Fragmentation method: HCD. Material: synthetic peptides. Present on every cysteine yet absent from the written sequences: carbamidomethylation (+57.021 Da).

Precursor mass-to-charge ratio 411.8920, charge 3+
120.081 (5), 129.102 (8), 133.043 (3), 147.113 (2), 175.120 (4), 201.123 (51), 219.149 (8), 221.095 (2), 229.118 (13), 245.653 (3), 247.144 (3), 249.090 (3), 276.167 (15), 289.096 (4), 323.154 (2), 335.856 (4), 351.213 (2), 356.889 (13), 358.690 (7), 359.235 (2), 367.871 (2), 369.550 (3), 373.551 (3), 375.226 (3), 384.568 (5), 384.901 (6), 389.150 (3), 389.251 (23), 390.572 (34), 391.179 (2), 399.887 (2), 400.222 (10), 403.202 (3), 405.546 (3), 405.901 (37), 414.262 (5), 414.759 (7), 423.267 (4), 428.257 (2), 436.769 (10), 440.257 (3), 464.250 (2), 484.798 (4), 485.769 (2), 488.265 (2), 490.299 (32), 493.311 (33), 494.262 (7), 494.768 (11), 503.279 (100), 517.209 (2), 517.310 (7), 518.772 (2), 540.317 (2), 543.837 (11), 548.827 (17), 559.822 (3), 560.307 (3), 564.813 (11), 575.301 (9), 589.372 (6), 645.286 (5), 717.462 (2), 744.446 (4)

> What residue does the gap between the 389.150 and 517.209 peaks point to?
The gap is 128.059, which matches glutamine (Q), residue mass 128.059.

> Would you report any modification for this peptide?
No reportable modification.

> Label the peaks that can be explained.
* 133.043 = C(cam) immonium
* 175.120 = y1
* 201.123 = a2
* 229.118 = b2
* 245.653 = y4^2
* 276.167 = y2
* 289.096 = internal CQ
* 323.154 = b5^2
* 335.856 = y8^3
* 359.235 = y6^2
* 373.551 = y9^3
* 389.150 = b3
* 389.251 = y3
* 414.262 = y7-H2O^2
* 423.267 = y7^2
* 490.299 = y4
* 494.768 = y8-NH3^2
* 503.279 = y8^2
* 517.209 = b4
* 559.822 = y9^2
* 589.372 = y5
* 717.462 = y6

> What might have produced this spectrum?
{"DLCQKVTLTR": 0.99}